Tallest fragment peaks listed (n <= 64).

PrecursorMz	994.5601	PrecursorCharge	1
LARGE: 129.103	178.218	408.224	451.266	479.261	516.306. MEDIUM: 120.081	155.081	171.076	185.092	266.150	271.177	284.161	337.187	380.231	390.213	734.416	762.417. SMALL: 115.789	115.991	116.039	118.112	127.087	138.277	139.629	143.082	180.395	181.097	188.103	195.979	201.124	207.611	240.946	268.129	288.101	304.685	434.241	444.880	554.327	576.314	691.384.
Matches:
* [-17.0265]-QPKAAPSVTL | high, 98%
Modifications: cyclisation to pyroglutamate on the N-terminus
Mass error: +3.3 ppm
Stretches of unproven order: Q1-K3, S7-V8, T9-L10
Labelled peaks: 181.097 a2; 266.150 int(PSV-H2O); 271.177 int(KAA); 284.161 int(PSV); 337.187 b3; 380.231 a4; 408.224 b4; 451.266 a5; 479.261 b5; 516.306 y5; 576.314 b6; 734.416 a8; 762.417 b8

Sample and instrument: organism=Homo sapiens. Sample details: extract: HLA-I bound peptides (immunoprecipitation). The spectra come from peptides that were not subjected to protease digestion. The mass spectrometer used was Orbitrap Fusion Lumos, with HCD as the fragmentation method.